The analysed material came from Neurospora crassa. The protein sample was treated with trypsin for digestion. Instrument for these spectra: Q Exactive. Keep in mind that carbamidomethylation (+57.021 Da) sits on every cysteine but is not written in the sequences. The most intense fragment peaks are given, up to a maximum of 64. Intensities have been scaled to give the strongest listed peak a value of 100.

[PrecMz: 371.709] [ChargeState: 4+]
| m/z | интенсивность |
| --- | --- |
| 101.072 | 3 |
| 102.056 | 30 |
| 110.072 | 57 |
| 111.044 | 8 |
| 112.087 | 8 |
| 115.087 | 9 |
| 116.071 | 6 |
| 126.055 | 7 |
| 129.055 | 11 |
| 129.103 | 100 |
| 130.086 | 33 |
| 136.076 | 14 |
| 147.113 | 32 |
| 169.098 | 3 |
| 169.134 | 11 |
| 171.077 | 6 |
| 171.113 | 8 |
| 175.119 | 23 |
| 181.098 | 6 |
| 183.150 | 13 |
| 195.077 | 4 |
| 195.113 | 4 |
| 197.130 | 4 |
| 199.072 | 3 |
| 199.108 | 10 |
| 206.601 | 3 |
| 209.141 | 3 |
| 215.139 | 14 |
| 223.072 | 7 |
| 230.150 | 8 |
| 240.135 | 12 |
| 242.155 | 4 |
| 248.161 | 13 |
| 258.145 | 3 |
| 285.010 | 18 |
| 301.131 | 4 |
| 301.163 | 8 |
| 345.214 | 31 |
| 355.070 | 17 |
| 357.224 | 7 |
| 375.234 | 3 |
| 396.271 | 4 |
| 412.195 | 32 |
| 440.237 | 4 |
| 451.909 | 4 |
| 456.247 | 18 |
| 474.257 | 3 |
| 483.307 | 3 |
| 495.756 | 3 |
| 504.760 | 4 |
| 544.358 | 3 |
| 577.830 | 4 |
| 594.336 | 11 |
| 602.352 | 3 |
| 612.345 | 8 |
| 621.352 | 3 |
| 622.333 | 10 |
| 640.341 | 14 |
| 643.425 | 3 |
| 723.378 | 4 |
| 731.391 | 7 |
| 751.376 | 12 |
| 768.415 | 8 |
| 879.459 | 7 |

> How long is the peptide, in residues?
It contains 13 residues.

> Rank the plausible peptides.
- IESGRPIEKEPTK	99%

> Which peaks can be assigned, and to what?
102.056 = immonium E, 112.087 = immonium R-NH3, 116.071 = y2-NH3²⁺, 129.103 = y1-H2O, 130.086 = y1-NH3, 147.113 = y1, 215.139 = a2, 230.150 = y2-H2O, 248.161 = y2, 301.163 = int(SGR), 345.214 = y3, 456.247 = y4-H2O, 474.257 = y4, 577.830 = y10²⁺, 602.352 = y5, 612.345 = y11-H2O²⁺, 621.352 = y11²⁺, 622.333 = b6-H2O, 640.341 = b6, 731.391 = y6

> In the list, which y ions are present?
y1, y2, y3, y4, y5, y6, y10 and y11.

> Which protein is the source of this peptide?
Cell division control protein 3 (NCU08297, V5IMG4), residues 439 to 451.